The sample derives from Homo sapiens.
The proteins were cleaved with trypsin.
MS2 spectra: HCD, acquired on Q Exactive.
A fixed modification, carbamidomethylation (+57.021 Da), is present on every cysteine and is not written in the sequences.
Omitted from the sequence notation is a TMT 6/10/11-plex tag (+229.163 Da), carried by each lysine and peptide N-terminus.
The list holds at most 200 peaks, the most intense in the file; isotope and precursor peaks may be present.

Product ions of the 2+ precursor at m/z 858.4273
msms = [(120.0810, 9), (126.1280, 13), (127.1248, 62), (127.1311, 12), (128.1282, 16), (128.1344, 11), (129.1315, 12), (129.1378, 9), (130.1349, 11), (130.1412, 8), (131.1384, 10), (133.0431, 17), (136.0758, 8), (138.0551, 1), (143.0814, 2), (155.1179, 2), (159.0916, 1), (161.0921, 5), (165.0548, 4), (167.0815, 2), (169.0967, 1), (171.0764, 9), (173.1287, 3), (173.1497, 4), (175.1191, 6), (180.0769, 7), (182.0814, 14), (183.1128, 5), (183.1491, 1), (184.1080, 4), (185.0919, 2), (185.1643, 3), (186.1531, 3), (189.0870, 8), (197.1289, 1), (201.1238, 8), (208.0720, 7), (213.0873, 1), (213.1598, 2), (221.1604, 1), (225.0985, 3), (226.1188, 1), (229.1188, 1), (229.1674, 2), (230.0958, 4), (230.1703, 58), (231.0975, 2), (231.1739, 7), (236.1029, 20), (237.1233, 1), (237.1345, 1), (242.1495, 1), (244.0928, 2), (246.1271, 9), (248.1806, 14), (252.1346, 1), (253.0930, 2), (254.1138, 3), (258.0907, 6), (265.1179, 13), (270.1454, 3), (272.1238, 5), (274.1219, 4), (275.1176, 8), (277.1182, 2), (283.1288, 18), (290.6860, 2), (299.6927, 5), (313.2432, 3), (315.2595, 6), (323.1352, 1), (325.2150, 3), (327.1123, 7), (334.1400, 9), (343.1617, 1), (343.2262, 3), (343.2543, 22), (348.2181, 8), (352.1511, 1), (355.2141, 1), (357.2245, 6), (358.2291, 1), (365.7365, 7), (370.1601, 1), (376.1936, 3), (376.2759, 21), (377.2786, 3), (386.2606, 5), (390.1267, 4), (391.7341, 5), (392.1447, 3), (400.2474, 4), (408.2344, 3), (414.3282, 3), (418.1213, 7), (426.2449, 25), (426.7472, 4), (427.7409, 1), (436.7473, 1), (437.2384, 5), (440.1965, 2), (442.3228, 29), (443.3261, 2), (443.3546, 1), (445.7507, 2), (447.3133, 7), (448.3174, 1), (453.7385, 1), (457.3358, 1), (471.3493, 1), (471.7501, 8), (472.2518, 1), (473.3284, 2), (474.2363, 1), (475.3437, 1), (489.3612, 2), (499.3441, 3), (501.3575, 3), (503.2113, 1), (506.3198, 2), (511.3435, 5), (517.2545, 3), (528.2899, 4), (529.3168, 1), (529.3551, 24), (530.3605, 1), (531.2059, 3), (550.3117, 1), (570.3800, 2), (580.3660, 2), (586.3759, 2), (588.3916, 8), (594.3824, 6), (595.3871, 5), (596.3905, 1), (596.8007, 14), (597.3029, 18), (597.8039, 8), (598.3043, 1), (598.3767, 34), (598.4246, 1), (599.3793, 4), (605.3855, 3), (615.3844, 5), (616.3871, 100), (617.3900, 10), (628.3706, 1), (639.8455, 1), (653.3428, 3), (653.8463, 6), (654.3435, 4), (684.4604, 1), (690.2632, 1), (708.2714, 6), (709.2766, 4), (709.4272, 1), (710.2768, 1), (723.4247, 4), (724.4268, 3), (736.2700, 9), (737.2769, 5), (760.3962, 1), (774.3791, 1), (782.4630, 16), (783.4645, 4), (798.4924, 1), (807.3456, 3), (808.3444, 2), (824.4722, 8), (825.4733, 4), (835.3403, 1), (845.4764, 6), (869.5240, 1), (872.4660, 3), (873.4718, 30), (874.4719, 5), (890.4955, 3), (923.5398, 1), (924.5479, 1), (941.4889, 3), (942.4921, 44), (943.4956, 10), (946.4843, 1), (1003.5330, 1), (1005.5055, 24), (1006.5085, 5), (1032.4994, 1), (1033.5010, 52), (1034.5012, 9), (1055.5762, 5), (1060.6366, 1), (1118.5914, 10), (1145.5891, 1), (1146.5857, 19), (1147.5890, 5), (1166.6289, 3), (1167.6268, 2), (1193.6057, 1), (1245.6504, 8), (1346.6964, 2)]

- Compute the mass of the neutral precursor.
  The calculation (m/z − 1.00728) × 2 returns 1714.840 Da.

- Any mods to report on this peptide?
  Modifications to report: none.

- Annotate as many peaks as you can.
  182.0814: y1 +Y | 283.1288: y2 +T | 370.1601: y3 +S | 343.2543: b1 +L | 442.3228: b2 +V | 529.3551: b3 +S | 616.3871: b4 +S | 873.4718: b6 +PC | 1033.5010: b7 +C | 1146.5857: b8 +I | 1245.6504: b9 +V | 1346.6964: b10 +T | 265.1179: y2-18 | 352.1511: y3-18 | 511.3435: b3-18 | 598.3767: b4-18 | 315.2595: a1 | 414.3282: a2 | 501.3575: a3 | 588.3916: a4 | 845.4764: a6 | 1005.5055: a7 | 1118.5914: a8 | 254.1138: internal SSP-18 | 272.1238: internal SSP | 418.1213: internal PCC | 474.2363: internal CIVT | 531.2059: internal PCCI | 133.0431: immonium C(cam) | 136.0758: immonium Y | 230.1703: tag ion | 126.1280: tag reporter | 127.1248: tag reporter | 127.1311: tag reporter | 128.1282: tag reporter | 128.1344: tag reporter | 129.1315: tag reporter | 129.1378: tag reporter | 130.1349: tag reporter | 130.1412: tag reporter | 131.1384: tag reporter | 231.1739: tag ion+i | 443.3261: b2+i | 530.3605: b3+i | 599.3793: b4-18+i | 617.3900: b4+i | 874.4719: b6+i | 1006.5085: a7+i | 1034.5012: b7+i | 1147.5890: b8+i

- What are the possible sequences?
  LVSSPCCIVTSTY 0.99

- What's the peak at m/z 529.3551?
  The m/z 529.3551 peak is b3, meaning the first 3 residues (LVS), charge 1+.

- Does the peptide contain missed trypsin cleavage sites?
  Missed sites: 0.

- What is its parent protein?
  Heat shock protein HSP 90-beta (HSP90AB1, P08238), residues 584 to 596; the same sequence is also encoded elsewhere (other genes: 1).